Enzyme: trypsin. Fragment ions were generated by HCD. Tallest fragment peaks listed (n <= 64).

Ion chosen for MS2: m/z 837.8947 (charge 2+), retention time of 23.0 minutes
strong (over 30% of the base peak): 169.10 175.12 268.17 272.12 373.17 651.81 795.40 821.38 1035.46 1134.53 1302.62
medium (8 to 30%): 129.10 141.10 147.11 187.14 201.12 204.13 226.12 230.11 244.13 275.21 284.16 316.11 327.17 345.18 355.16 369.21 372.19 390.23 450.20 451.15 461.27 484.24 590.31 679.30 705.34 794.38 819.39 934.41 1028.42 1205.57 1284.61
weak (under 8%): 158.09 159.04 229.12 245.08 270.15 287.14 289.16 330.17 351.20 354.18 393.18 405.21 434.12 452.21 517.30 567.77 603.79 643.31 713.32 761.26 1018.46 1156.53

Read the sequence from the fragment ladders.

Precursor m/z 837.8947, charge 2+, neutral mass 1673.775 Da.

Start at 19.018 (water plus a proton) and follow the y series from the C-terminus:
y1 147.11: +128.09 = K
y2 275.21: +128.10 = K
y3 390.23: +115.02 = D
y4 461.27: +71.04 = A
y5 590.31: +129.04 = E
y6 705.34: +115.03 = D
y7 819.39: +114.05 = N
y8 934.41: +115.02 = D
y9 1035.46: +101.05 = T
y10 1134.53: +99.07 = V
y11 1205.57: +71.04 = A
y12 1302.62: +97.05 = P
Spacing between the final y ion and MH+: 372.16 = a gap consistent with W + W

b ions: N-terminus first, starting mass one proton (1.007):
b1 159.04: +158.03 = D with the terminal +43.01
b2 272.12: +113.08 = L/I
b3 373.17: +101.05 = T

(carb)-DLTPAVTDNDEADKK matches; calculated mass 1673.774 Da. Caveat: nothing in these steps tells L from I.

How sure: secure
Fragment ions: 147.11 y1 | 275.21 y2 | 390.23 y3 | 461.27 y4 | 590.31 y5 | 705.34 y6 | 819.39 y7 | 934.41 y8 | 1035.46 y9 | 1134.53 y10 | 567.77 y10^2 | 1205.57 y11 | 1302.62 y12 | 651.81 y12^2 | 159.04 b1 | 272.12 b2 | 373.17 b3 | 129.10 y1-H2O | 1284.61 y12-H2O | 355.16 b3-H2O | 452.21 b4-H2O | 244.13 a2 | 345.18 a3 | 141.10 int(PA-CO) | 169.10 int(PA) | 201.12 int(VT) | 245.08 int(DE) | 268.17 int(PAV) | 270.15 int(TPA) | 316.11 int(DEA) | 369.21 int(TPAV) | 484.24 int(PAVTD)